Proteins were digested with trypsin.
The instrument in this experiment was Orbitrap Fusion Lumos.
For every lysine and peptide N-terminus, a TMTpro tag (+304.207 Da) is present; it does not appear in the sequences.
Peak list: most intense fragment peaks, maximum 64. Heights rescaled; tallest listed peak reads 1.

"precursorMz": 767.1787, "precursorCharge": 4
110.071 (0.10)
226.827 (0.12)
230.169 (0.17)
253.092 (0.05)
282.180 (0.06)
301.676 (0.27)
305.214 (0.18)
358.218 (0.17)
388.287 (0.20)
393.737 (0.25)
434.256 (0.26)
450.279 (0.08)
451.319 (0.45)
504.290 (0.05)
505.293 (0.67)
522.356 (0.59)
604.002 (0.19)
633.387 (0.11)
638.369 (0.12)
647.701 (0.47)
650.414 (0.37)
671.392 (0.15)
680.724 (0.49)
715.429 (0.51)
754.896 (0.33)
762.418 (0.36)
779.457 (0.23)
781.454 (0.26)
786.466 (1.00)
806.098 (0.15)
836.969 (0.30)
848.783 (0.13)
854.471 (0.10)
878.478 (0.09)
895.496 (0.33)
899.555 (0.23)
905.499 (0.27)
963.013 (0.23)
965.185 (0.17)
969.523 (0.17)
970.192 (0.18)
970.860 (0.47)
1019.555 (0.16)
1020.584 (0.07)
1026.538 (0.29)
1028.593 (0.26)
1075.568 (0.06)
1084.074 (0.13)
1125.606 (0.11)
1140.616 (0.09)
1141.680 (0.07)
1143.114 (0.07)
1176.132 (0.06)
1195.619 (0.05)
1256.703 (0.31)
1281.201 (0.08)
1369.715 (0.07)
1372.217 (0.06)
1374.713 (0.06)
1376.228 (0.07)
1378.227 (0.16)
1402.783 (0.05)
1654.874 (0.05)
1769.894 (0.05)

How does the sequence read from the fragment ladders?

The precursor at m/z 767.1787 with charge 4+ has a neutral mass of 3064.686 Da.

Reading the y ions from the C-terminus, with water plus a proton (19.018) as the start:
y1 451.319: +432.301 = K(+304.21)
y2 522.356: +71.037 = A
y3 650.414: +128.058 = Q
y4 781.454: +131.040 = M
y5 895.496: +114.042 = N
y6 1026.538: +131.042 = M
y7 1125.606: +99.068 = V
Difference between MH+ and the last y ion: 1940.09 = a gap (residues unknown)

For the b series, read from the N-terminus and start from a proton (1.007):
b1 434.256: +433.249 = E with the terminal +304.21
b2 505.293: +71.037 = A
b4 715.429: +210.136 = a gap that fits L/I + P (order open)
b5 786.466: +71.037 = A
b6 899.555: +113.089 = L/I
b7 1028.593: +129.038 = E
b8 1141.680: +113.087 = L/I
b9 1256.703: +115.023 = D

Given the precursor mass, the b ion at 1256.703 and the y ion at 1125.606 break bonds that are 684.39 apart: a gap (residues unknown)

Partial sequence: EA{210.136}ALELD{684.39}VMNMQAK. Any L could be I.

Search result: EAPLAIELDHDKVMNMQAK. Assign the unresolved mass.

210.136: PL, 210.137 by calculation
684.39: HDK(+304.21), 684.388 by calculation
Total: 3064.687 Da calculated, 3064.686 Da from the precursor.

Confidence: 99%
Ions assigned:
786.466: b5
505.293: b2
522.356: y2
715.429: b4
680.724: b13+++
647.701: b12+++
451.319: y1
650.414: y3
762.418: b15+++
895.496: y5
754.896: b11++
1256.703: b9
836.969: y9++
1026.538: y6
905.499: y10++
781.454: y4
434.256: b1
1028.593: b7
963.013: y11++
899.555: b6
779.457: y8++
604.002: y10+++
305.214: intact tag
1019.555: y12++
806.098: b16+++
1084.074: y13++
848.783: b17+++
633.387: y3-NH3
1125.606: y7
110.071: immonium H
854.471: y17+++
1140.616: y14++
878.478: y5-NH3
1281.201: y17++
1141.680: b8
1020.584: b13++
1143.114: b15++
1075.568: y13-NH3++
282.180: internal-APL
1176.132: y15++
253.092: internal-DH